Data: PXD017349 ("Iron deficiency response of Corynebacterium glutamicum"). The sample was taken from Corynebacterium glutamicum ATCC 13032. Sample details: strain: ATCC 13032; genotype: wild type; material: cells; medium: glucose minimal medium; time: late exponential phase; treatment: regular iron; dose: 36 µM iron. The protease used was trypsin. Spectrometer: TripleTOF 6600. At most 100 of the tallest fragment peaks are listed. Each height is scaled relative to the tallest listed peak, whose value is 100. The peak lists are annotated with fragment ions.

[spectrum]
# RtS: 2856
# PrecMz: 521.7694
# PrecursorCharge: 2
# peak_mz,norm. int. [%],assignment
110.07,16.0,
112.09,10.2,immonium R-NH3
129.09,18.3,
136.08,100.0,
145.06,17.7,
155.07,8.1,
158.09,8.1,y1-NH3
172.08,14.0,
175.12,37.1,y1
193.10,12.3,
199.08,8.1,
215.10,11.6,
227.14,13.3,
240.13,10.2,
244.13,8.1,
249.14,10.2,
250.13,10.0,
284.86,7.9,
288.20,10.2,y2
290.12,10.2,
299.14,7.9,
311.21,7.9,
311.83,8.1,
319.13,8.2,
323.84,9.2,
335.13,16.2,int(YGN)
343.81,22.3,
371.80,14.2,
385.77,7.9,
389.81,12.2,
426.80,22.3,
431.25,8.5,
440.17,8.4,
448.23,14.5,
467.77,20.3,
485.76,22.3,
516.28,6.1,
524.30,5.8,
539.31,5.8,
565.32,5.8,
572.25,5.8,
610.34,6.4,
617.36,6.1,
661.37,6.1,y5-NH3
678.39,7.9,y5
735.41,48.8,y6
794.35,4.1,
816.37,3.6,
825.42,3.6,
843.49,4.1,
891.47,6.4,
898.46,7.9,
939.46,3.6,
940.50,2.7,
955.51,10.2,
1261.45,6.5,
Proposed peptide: SGYGNYLLR
Reliability: almost certain, 99%
Could also be: none
Molecular formula: C47H71N13O14
Bonds covered: 4 of 8
Measured neutral mass: 1041.524 Da
Residues whose order the peaks leave open: S1-Y3, N5-L7